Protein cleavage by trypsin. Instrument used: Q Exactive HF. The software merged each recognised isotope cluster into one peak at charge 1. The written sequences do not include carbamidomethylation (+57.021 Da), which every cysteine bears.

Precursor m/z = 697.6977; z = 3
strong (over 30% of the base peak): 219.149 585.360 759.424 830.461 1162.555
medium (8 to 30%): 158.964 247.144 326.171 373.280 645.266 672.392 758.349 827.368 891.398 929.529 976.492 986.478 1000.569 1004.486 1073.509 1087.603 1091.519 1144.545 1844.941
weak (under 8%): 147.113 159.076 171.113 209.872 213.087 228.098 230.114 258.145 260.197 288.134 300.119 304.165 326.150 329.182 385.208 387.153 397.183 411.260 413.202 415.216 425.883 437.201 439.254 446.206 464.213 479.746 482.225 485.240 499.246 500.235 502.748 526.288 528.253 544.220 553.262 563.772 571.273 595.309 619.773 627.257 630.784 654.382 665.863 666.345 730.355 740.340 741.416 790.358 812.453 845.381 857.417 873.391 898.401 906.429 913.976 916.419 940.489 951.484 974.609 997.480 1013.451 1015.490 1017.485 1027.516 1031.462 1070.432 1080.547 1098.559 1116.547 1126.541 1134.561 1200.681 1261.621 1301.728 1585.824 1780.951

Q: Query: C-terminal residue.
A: The residue is lysine (K).

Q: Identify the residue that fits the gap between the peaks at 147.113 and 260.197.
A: gap=113.084; residue=leucine or isoleucine (L/I); residue mass=113.084

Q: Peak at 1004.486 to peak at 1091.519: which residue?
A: Gap 87.033: serine (S), residue mass 87.032.

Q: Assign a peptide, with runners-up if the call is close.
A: FVGTTHM[Oxidation]TLSAVASSPDLIK
Confidence in the match: confident, 99%

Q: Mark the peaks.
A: y8 = 830.46, y7 = 759.42, a2 = 219.15, y5 = 585.36, b11 = 1162.56, y9 = 929.53, b11-H2O = 1144.55, y11 = 1087.60, y6 = 672.39, b10-H2O = 1073.51, y18 = 1844.94, b2 = 247.14, b10 = 1091.52, y10 = 1000.57, a9 = 976.49, int PDL = 326.17, b9 = 1004.49, b9-H2O = 986.48, b8 = 891.40, y3 = 373.28, y18-CH4SO = 1780.95, int AV = 171.11, int PD = 213.09, y1 = 147.11, y2 = 260.20, b11-CH4SO = 1098.56, a11 = 1134.56, int GT = 159.08, int PDLI = 439.25, y6-H2O = 654.38, y8-H2O = 812.45, int SPDL = 413.20, int GTTH = 397.18, b9-CH4SO = 940.49, int VGT = 258.15, b7 = 790.36, b9++ = 502.75, b12 = 1261.62, b8++ = 446.21, int SPD = 300.12, b8-H2O++ = 437.20, y7-H2O = 741.42, y15 = 1585.82, y18-H2O++ = 913.98, b8-H2O = 873.39, b10-CH4SO = 1027.52, b3 = 304.17, int SSPD = 387.15, y13 = 1301.73, y12 = 1200.68, int SAVA = 329.18

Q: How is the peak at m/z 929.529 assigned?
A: Assignment for m/z 929.529: y9, i.e. the last 9 residues (VASSPDLIK), charge 1+.

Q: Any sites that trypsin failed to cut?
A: No missed cleavages.